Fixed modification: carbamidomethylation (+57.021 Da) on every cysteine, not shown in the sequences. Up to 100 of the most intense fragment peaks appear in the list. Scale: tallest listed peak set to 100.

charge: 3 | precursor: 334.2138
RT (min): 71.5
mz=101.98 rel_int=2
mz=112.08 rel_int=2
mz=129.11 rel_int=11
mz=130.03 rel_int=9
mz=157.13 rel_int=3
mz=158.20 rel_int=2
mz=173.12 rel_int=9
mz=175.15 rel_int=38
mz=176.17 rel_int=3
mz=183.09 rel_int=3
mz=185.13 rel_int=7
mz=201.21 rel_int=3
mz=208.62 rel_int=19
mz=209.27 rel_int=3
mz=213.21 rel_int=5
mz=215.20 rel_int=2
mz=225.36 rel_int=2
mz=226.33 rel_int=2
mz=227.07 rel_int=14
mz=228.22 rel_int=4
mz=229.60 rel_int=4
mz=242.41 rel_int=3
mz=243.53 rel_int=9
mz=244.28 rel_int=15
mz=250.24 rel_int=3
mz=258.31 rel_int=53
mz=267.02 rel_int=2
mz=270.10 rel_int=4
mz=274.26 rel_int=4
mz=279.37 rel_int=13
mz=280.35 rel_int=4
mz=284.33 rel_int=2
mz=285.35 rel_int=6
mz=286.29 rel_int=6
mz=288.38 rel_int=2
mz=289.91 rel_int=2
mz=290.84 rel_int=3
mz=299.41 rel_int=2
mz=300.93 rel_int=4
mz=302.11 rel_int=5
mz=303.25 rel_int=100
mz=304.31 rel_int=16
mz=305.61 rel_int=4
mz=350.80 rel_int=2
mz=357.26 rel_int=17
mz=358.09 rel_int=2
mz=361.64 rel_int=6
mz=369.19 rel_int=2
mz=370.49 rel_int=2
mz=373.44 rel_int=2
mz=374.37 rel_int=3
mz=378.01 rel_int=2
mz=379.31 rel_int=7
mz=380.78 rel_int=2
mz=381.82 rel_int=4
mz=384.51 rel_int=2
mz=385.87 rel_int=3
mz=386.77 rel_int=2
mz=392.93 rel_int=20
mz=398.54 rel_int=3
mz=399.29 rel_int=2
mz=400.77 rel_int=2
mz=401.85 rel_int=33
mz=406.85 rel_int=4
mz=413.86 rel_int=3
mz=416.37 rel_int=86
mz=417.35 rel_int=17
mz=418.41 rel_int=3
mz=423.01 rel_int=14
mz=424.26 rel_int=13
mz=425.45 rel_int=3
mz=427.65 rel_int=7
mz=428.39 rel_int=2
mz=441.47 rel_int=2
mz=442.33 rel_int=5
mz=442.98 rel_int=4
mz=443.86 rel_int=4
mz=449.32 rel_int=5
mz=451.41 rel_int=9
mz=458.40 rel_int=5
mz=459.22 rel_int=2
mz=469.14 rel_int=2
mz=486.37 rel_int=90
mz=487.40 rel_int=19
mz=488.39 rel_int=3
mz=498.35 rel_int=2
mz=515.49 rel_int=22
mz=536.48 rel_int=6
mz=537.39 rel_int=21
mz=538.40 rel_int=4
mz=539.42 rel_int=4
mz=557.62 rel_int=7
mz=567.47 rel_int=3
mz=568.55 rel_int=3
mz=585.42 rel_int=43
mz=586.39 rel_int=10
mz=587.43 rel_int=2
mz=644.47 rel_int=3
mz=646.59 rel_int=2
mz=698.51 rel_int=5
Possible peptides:
1) SRIEVLKR | fairly confident
Modified residues: none
Explained intensity: 57%
Backbone bonds with an ion: 6 of 7
Neutral mass: 999.620 Da
Peak assignments: 175.15: y1 | 208.62: y3 2+ | 243.53: b4 2+ | 244.28: b2 | 258.31: y4 2+ | 303.25: y2 | 357.26: b3 | 358.09: b3 13C | 416.37: y3 | 417.35: y3 13C | 486.37: b4 | 487.40: b4 13C | 515.49: y4 | 585.42: b5 | 586.39: b5 13C | 644.47: y5 | 698.51: b6

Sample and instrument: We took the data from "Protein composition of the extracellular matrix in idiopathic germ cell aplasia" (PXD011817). The sample analysed here came from Homo sapiens. Experimental condition: material: testis decellularized extracellular matrix; clinical group: idiopathic non-obstructive azoospermia; extract: urea/thiourea/CHAPS/Zwittergent solubilized ECM proteins, tryptic FASP digest. enzyme=trypsin. The instrument was LTQ Orbitrap. Fragment masses are of low resolution, good to about 0.5 m/z.